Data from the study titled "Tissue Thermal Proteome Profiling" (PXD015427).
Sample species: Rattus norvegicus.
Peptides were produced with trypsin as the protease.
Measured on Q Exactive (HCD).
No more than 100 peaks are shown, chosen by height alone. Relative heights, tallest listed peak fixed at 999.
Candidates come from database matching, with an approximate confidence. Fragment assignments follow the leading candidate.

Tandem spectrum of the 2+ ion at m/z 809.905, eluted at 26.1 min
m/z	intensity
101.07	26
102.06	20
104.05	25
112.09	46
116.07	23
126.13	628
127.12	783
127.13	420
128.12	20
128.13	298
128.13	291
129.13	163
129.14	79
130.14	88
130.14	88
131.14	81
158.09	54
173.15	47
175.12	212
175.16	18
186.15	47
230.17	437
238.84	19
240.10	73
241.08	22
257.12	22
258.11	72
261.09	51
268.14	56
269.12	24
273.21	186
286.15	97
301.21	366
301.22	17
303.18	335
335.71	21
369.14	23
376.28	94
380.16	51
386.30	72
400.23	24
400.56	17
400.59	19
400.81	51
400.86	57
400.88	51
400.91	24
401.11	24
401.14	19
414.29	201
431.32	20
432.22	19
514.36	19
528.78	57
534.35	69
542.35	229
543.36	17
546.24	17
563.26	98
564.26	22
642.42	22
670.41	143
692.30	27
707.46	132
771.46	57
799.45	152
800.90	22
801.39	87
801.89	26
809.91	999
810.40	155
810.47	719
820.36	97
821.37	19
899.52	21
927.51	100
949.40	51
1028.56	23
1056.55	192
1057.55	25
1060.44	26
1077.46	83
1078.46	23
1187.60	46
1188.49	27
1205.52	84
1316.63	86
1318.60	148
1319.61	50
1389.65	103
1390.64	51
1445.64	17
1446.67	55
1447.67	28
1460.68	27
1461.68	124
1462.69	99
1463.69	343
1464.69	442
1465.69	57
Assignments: 175.12: y1 +R, 303.18: y2 +Q, 432.22: y3 +E, 563.26: y4 +M, 692.30: y5 +E, 820.36: y6 +Q, 949.40: y7 +E, 1077.46: y8 +Q, 1205.52: y9 +Q, 1318.60: y10 +L, 301.21: b1 +(tmt)-A, 414.29: b2 +L, 542.35: b3 +Q, 670.41: b4 +Q, 799.45: b5 +E, 927.51: b6 +Q, 1056.55: b7 +E, 1187.60: b8 +M, 1316.63: b9 +E, 158.09: y1-NH3, 286.15: y2-NH3, 546.24: y4-NH3, 1060.44: y8-NH3, 1188.49: y9-NH3, 273.21: a1, 386.30: a2, 514.36: a3, 642.42: a4, 771.46: a5, 899.52: a6, 1028.56: a7, 800.90: parent-H2O 2+, 801.39: parent-NH3 2+, 809.91: parent 2+, 240.10: internal-QE-H2O, 257.12: internal-QQ, 258.11: internal-QE, 261.09: internal-EM, 101.07: imm(Q), 102.06: imm(E), 104.05: imm(M), 112.09: imm(R-NH3), 230.17: whole tag, 126.13: tag reporter, 127.12: tag reporter, 127.13: tag reporter, 128.12: tag reporter, 128.13: tag reporter, 128.13: tag reporter, 129.13: tag reporter, 129.14: tag reporter, 130.14: tag reporter, 130.14: tag reporter, 131.14: tag reporter, 543.36: b3 isotope, 564.26: y4 isotope, 801.89: parent-NH3 2+ isotope, 821.37: y6 isotope, 1057.55: b7 isotope, 1078.46: y8 isotope, 1319.61: y10 isotope
Call: (tmt)-ALQQEQEMEQR (prob. 99%)
PTMs: a TMT 6/10/11-plex tag on the N-terminus | Formula: C63[13C]4H112N19[15N]O24S | Organism: Rattus norvegicus